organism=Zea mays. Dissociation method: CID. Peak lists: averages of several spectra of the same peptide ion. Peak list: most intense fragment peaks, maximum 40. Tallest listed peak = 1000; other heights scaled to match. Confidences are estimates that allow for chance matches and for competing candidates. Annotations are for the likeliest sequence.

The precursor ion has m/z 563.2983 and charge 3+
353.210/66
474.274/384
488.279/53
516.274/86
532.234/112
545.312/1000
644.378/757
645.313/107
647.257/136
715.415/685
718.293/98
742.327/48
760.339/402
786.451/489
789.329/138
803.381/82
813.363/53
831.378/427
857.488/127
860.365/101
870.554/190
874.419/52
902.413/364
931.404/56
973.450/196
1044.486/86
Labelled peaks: y3 +WLR (474.274) | y4 +A (545.312) | y5 +V (644.378) | y6 +A (715.415) | y7 +A (786.451) | y8 +A (857.488) | b4 (353.210) | b5 +Y (516.274) | b6 +E (645.313) | b7 +D (760.339) | b8 +A (831.378) | b9 +A (902.413) | b10 +A (973.450) | b11 +A (1044.486) | b7-H2O (742.327) | b8-H2O (813.363) | a5 (488.279) | a8 (803.381) | a9 (874.419) | int. PAAYE (532.234) | int. PAAYED (647.257)
Leading candidate: LPAAYEDAAAAVAWLR (prob. 99%)
Elemental formula: C78H118N20O22
Monoisotopic mass: 1686.8730 Da
Cleavages seen: 10 of 15